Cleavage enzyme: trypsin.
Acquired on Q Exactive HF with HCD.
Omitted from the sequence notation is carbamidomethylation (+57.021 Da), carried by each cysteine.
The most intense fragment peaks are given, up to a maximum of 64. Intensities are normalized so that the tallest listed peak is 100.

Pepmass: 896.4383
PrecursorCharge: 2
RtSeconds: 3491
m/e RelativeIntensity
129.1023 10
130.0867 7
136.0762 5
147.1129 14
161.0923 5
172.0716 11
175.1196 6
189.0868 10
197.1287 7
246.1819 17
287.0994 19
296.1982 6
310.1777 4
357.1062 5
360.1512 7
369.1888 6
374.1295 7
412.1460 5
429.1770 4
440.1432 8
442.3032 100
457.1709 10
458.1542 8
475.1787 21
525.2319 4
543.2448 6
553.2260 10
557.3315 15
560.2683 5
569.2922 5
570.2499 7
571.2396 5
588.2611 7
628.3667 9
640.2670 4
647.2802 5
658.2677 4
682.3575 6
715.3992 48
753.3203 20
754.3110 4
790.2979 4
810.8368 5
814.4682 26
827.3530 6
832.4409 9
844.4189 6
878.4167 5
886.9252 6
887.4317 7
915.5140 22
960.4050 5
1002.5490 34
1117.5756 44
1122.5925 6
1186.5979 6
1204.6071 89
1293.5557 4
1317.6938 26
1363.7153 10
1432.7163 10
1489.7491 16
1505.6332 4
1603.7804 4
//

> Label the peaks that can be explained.
147.1129  y1
246.1819  y2
442.3032  y4
557.3315  y5
628.3667  y6
715.3992  y7
814.4682  y8
915.5140  y9
1002.5490  y10
1117.5756  y11
1204.6071  y12
1317.6938  y13
1432.7163  y14
1489.7491  y15
1603.7804  y16
189.0868  b2
360.1512  b4
475.1787  b5
588.2611  b6
129.1023  y1-H2O
130.0867  y1-NH3
1186.5979  y12-H2O
457.1709  b5-H2O
458.1542  b5-NH3
570.2499  b6-H2O
571.2396  b6-NH3
658.2677  b7-NH3
161.0923  a2
560.2683  a6
887.4317  parent-H2O(2+)
172.0716  int NG
197.1287  int PV
287.0994  int NGD
296.1982  int PVV
374.1295  int SNGD

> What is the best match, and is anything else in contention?
1) TSNGDLSDSTVSADPVVK: 99%

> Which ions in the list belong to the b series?
b2, b4, b5 and b6.

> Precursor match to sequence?
Since the calculated m/z is 896.4340, the error works out to +4.8 ppm.

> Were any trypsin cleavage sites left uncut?
None were missed.